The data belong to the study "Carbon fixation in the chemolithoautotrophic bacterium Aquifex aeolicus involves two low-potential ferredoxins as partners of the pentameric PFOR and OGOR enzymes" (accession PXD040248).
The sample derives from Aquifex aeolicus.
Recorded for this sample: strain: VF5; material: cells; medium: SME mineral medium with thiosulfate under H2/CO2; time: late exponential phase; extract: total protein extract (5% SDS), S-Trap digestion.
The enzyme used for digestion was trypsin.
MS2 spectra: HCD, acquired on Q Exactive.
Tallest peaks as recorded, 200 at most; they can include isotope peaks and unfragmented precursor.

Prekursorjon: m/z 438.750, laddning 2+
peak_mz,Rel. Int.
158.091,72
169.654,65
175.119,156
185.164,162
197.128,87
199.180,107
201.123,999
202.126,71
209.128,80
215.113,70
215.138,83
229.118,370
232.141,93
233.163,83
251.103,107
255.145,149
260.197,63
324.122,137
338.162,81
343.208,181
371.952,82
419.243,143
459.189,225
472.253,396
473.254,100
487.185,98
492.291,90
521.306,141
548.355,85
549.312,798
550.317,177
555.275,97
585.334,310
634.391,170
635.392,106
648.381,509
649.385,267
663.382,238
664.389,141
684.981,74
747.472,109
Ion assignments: 175.119 y1 +R | 232.141 y2 +G | 492.291 y4 +FL | 549.312 y5 +G | 648.381 y6 +V | 229.118 b2 +DL | 158.091 y1-NH3 | 215.113 y2-NH3 | 201.123 a2 | 202.126 a2 isotope | 550.317 y5 isotope | 649.385 y6 isotope
Possible identities:
  DLVGFLGR (prob. 99%)
PTMs: none | Calculated mass: 875.4865 Da | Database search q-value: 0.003